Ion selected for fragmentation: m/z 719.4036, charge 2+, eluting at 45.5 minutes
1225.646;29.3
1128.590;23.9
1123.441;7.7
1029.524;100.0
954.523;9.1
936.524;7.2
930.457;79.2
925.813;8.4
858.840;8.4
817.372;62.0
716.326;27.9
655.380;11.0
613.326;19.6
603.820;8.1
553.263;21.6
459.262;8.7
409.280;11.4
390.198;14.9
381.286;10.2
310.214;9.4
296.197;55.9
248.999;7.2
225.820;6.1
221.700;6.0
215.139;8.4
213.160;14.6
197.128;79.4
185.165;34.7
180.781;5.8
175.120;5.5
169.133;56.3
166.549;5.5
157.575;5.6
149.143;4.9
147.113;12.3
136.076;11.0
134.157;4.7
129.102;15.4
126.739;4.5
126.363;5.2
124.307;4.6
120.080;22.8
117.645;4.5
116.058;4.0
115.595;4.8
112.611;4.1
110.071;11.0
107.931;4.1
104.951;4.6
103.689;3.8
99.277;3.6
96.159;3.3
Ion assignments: nothing assigned
Rank 1: no peptide assigned
Neutral mass: 1436.793 Da

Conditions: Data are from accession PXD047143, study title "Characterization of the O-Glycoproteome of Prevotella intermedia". Source species: Prevotella intermedia ATCC 25611 = DSM 20706. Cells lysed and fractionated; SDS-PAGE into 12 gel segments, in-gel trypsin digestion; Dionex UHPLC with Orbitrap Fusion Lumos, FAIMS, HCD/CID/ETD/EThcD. Sample conditions: strain: ATCC 25611. Digestion of the proteins employed trypsin. Note that the instrument was Orbitrap Fusion Lumos.